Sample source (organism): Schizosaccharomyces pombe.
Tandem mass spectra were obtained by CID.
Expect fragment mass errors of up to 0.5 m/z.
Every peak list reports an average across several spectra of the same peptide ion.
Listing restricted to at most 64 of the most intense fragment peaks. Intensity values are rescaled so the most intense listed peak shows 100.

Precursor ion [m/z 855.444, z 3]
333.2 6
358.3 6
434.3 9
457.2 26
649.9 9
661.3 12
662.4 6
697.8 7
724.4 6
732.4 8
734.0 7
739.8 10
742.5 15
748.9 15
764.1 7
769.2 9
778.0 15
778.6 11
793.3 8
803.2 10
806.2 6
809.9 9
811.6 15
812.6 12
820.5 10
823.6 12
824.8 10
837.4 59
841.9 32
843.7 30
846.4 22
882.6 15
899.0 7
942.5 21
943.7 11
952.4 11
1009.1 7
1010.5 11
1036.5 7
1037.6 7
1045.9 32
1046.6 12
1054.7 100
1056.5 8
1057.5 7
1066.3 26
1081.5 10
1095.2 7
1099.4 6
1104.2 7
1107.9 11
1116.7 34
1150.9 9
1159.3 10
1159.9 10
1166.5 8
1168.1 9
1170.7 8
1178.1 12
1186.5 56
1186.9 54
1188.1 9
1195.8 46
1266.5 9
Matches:
1) TQQVPTNIQAGQGANNPLANLTSAR: 99%
Mods: none; Elemental formula: C106H178N36O38; Theoretical neutral mass: 2563.3103 Da; Bond coverage: 15 of 24; Taxon: Schizosaccharomyces pombe; Order taken from the database: T1-Q2, P5-I8, G11-Q12, G13-A14, P17-L18, N20-L21, S23-A24
Ions assigned:
y3 333.2
y4 434.3
y6 661.3
y7 732.4
y9 942.5
y10 1056.5
y11 1170.7
y13(2+) 649.9
y15(2+) 742.5
y16(2+) 778.0
y17(2+) 841.9
y21(2+) 1054.7
y22(2+) 1104.2
y23(2+) 1168.1
b3 358.3
b4 457.2
b8 882.6
b9 1010.5
b10 1081.5
b12 1266.5
b14(2+) 697.8
b19(2+) 952.4
b21(2+) 1066.3
b22(2+) 1116.7
b24(2+) 1195.8
y22-H2O(2+) 1095.2
b24-H2O(2+) 1186.5
b7 or y16-H2O(2+) 769.2
y10 M+1 1057.5